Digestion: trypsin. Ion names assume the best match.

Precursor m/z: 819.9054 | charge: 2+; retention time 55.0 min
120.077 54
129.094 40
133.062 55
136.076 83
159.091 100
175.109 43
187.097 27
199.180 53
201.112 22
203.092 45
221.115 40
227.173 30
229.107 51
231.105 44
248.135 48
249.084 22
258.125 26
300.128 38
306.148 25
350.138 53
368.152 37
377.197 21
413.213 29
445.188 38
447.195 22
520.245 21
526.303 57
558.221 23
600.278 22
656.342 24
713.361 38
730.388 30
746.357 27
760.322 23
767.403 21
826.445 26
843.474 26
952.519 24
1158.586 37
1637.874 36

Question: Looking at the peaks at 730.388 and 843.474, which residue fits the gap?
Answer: Observed difference: 113.086. Matching residue: leucine or isoleucine (L/I). Residue mass: 113.084.

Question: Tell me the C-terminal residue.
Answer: That is threonine (T).

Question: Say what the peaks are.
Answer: 221.115 = y2 +TT, 368.152 = y3 +M(ox), 227.173 = b2 +II, 526.303 = b5 +NNA, 730.388 = b7 +FG, 843.474 = b8 +I, 1158.586 = b11 +EEG, 350.138 = y3-H2O, 520.245 = y5-H2O, 656.342 = b6-NH3, 713.361 = b7-NH3, 826.445 = b8-NH3, 199.180 = a2, 447.195 = internal-EGLM(ox)

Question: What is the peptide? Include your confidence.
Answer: {"IINNAFGIEEGLM(ox)TT": 0.99}